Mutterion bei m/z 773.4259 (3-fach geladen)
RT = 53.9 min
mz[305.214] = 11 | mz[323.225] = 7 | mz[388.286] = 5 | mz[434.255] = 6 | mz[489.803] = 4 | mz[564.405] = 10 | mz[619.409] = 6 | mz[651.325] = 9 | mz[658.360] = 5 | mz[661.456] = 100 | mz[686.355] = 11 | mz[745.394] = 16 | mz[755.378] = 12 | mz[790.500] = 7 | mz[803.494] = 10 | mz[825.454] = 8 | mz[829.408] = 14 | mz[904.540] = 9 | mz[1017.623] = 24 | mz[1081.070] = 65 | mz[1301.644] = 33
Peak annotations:
* 564.405 = y2
* 661.456 = y3
* 790.500 = y4
* 904.540 = y5
* 1017.623 = y6
* 1301.644 = b8
* 651.325 = b8 2+
* 829.408 = b11 2+
* 825.454 = b4-NH3
* 305.214 = cleaved tag
Peptide call: [TMTpro]-FSFRSQEDLNEPIK[TMTpro]
Conf.: high, 90%
Calculated mass: 2317.2563 Da
Explained intensity: 61%
Organism: Homo sapiens

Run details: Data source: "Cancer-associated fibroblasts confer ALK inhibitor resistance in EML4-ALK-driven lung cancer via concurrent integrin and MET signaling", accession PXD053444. Organism of origin: Homo sapiens. Urea lysis, reduction/alkylation, Lys-C digestion, TMTpro 16-plex labelling, pooling, high-pH reversed-phase fractionation into 24 concatenated fractions; nanoLC C18 120-min gradient, Q Exactive HF-X, top-20 DDA. The sample: run type: fraction series; extract: whole proteome (no phospho-enrichment); tmt channels: vehicle (DMSO) or ALK inhibitor (AL1), monoculture or coculture with fibroblasts, 4 replicates each; fraction: 17.